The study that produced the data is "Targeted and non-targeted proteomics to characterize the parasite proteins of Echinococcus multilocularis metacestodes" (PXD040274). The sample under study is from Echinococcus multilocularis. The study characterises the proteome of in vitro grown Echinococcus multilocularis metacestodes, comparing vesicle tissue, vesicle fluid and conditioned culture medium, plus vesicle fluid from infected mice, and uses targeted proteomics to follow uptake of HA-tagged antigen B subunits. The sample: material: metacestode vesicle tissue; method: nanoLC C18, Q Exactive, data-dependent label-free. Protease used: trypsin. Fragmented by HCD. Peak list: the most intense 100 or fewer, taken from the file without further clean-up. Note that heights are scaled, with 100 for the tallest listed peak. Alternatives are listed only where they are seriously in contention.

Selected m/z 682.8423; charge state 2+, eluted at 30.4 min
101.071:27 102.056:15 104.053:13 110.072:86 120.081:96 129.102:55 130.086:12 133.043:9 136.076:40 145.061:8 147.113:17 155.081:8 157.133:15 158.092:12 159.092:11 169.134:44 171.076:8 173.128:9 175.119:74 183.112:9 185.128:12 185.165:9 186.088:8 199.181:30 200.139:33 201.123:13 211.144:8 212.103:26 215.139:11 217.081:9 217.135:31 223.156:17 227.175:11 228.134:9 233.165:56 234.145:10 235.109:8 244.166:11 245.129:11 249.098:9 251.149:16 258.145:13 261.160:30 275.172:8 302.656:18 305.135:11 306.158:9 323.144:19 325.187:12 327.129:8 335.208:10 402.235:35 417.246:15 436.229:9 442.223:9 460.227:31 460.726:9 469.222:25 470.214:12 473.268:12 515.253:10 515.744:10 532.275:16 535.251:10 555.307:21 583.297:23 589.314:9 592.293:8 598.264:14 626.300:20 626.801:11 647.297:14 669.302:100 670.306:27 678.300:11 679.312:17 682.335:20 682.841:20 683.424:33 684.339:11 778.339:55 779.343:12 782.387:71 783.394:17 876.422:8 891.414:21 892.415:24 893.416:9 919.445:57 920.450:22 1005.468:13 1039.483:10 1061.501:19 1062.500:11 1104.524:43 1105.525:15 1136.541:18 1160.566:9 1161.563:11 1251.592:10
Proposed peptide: IFGQHIAEYMR (confidence 0.99)
Mods: none
Monoisotopic mass: 1363.6707 Da
Cleavages seen: 9 of 10
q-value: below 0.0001
Taxon: Echinococcus multilocularis
Measured neutral mass: 1363.670 Da
Residues the ladder does not order: G3-Q4
What each peak is: 101.07 (immonium Q); 102.06 (immonium E); 104.05 (immonium M); 110.07 (immonium H); 120.08 (immonium F); 136.08 (immonium Y); 157.13 (internal IA-CO); 158.09 (y1-NH3); 175.12 (y1); 185.13 (internal IA); 186.09 (internal GQ); 223.16 (internal HI-CO); 233.17 (a2); 251.15 (internal HI); 261.16 (b2); 306.16 (y2); 323.14 (internal GQH); 436.23 (internal GQHI); 460.23 (y7²⁺); 460.73 (y7²⁺ M+1); 469.22 (y3); 470.21 (internal FGQH); 515.25 (y8-H2O²⁺); 515.74 (y8-NH3²⁺); 555.31 (a5); 583.30 (b5); 598.26 (y4); 626.30 (y10²⁺); 626.80 (y10²⁺ M+1); 669.30 (y5); 670.31 (y5 M+1); 682.84 (precursor²⁺); 782.39 (y6); 783.39 (y6 M+1); 919.45 (y7); 920.45 (y7 M+1); 1104.52 (y9); 1105.53 (y9 M+1); 1251.59 (y10)
Likely also present: GSTDNIMDDIER/2 at m/z 683.30, with 145.06 (b2); 417.25 (y3); 532.28 (y4); 647.30 (y5); 778.34 (y6); 1005.47 (y8)